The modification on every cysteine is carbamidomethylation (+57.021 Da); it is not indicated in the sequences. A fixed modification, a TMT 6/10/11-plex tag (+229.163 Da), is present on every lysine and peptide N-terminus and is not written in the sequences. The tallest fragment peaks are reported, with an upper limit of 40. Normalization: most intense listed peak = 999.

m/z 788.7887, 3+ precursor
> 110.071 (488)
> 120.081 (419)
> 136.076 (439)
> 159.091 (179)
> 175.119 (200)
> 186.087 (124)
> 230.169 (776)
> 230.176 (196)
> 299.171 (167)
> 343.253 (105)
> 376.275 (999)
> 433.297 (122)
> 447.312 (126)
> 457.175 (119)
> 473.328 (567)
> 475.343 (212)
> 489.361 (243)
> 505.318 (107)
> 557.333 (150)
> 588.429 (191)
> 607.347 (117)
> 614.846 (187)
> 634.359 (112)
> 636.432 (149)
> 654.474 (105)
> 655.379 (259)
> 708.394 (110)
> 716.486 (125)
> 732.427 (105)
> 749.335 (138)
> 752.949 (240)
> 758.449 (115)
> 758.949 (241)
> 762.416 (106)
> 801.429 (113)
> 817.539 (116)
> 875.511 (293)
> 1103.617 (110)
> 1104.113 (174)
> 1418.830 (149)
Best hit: WQKPDDLQCVFLK, 60%
Observed mass: 2363.344 Da
Marked peaks: 376.275 is y1+; 489.361 is y2+; 636.432 is y3+; 557.333 is b5++; 614.846 is b6++; 120.081 is immonium F; 159.091 is immonium W

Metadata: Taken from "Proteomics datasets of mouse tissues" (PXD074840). The sample under study is from Mus musculus. Conditions of this sample: strain: C57BL/6N; sex: male and female mixed in TMT set. The proteins had been digested by trypsin. Acquisition details: instrument Orbitrap Exploris 240, fragmentation HCD.